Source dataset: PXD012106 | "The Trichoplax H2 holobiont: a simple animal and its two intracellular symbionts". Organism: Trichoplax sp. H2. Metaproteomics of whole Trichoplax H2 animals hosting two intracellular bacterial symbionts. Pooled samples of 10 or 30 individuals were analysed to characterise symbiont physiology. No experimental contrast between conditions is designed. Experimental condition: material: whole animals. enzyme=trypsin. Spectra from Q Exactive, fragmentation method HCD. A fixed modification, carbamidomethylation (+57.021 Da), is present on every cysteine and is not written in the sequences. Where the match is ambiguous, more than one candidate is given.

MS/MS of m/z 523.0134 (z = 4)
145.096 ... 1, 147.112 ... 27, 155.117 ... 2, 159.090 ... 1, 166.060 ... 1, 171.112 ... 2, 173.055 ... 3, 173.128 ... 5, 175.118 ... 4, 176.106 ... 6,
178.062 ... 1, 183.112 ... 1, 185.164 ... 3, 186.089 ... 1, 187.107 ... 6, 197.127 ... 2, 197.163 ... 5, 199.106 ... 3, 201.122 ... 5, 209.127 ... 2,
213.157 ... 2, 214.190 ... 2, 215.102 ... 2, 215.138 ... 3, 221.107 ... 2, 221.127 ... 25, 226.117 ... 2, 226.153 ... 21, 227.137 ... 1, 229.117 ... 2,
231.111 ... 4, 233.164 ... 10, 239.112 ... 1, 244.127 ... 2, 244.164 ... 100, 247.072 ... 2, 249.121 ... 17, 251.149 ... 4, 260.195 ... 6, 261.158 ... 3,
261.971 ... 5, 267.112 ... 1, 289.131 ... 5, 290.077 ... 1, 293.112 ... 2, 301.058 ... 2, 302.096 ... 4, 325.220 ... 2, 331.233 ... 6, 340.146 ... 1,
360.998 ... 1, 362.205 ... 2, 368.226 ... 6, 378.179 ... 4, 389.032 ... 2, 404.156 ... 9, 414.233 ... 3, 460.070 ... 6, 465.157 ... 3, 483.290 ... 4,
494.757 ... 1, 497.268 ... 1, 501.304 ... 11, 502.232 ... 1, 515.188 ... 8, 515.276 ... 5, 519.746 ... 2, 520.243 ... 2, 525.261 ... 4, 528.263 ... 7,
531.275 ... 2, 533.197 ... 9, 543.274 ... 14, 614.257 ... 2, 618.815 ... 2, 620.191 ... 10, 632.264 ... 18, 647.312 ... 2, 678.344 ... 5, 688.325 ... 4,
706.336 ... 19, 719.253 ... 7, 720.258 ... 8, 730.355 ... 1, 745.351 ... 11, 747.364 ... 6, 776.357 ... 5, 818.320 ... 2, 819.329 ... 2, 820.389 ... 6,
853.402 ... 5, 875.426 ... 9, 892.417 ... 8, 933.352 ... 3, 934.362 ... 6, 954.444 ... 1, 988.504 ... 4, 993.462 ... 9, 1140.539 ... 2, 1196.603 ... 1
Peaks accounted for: [(147.11, "y1 +K"), (244.16, "y2 +P"), (647.31, "y5 +CKD"), (776.36, "y6 +E"), (875.43, "y7 +V"), (988.50, "y8 +I"), (494.76, "y8++"), (618.82, "y10++ +TF"), (414.23, "b4"), (543.27, "b5 +E"), (706.34, "b6 +Y"), (853.40, "b7 +F"), (954.44, "b8 +T"), (226.15, "y2-H2O"), (227.14, "y2-NH3"), (199.11, "b4-NH3++"), (525.26, "b5-H2O"), (688.33, "b6-H2O"), (1196.60, "b10-H2O"), (214.19, "a2"), (515.28, "a5"), (678.34, "a6"), (302.10, "GDE internal"), (362.21, "TFI internal"), (404.16, "CKD internal"), (465.16, "GDEY internal"), (502.23, "IVEC internal"), (533.20, "ECKD internal")]
Possible identities:
1. KIGDEYFTFIVECKDPK, probability 99%
Mods: only the fixed ones | Chemical formula: C96H145N21O29S | Theoretical neutral mass: 2088.0238 Da | Precursor mass error: +0.3 ppm | Intensity explained: 45% | Cleavages seen: 11 of 16 | From protein: T-complex protein 1 subunit gamma (TRIADDRAFT_50033, B3RS97) | Measured neutral mass: 2088.024 Da | Order not fixed by the main ion series: K1-D4, C13-D15